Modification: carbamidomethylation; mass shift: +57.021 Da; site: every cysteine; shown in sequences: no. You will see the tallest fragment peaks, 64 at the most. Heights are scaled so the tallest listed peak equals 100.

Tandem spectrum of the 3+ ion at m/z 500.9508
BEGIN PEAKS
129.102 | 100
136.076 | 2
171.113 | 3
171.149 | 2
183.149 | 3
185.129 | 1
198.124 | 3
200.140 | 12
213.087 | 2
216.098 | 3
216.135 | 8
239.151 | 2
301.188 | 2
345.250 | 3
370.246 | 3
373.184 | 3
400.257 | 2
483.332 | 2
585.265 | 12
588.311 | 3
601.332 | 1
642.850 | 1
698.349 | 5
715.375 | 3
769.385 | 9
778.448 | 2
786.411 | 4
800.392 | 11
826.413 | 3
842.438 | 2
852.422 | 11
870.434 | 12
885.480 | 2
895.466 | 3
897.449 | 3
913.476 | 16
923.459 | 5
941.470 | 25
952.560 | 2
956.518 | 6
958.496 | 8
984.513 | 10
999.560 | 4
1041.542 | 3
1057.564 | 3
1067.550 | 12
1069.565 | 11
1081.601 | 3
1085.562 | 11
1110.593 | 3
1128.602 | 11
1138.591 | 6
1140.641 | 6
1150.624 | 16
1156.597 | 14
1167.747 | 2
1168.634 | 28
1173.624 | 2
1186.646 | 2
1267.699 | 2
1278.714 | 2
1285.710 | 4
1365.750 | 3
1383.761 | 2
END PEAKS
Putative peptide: SKSERPDLATAKVV
Chance of being right: 99%
Alternative assignments: none close
Mods: none
Mass error: -0.1 ppm
Share of listed intensity explained: 30%
Bond coverage: 9 of 13
Taxon: Caenorhabditis elegans
Termini: one end was not made by the enzyme
Matched peaks:
198.12,b2-18
216.14,b2
301.19,internal TAK
345.25,y3
373.18,internal SER
400.26,internal TAKV
588.31,b5
642.85,b12^2+
800.39,b7
885.48,a8
895.47,b8-18
913.48,b8
956.52,a9
984.51,b9
1057.56,a10
1067.55,b10-18
1085.56,b10
1128.60,a11
1138.59,b11-18
1156.60,b11
1267.70,y12-18
1285.71,y12
1365.75,b13-18
1383.76,b13

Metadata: The biological source of the sample is Caenorhabditis elegans. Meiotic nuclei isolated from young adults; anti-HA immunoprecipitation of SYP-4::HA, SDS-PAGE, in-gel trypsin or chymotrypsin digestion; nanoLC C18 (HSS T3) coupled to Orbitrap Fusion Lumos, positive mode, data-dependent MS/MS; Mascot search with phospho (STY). Experimental condition: strain: syp-4::ha(ie29); gfp::cosa-1(meIs8); genotype: HA-tagged SYP-4, GFP-tagged COSA-1; material: meiotic nuclei from germline; time: young adult (48 hours after L1); medium: peptone-enriched nematode growth medium with E. coli OP50; treatment: bait: anti-HA antibody (SYP-4::HA); extract: anti-HA immunoprecipitation, in-gel digestion. The proteins were cleaved with chymotrypsin.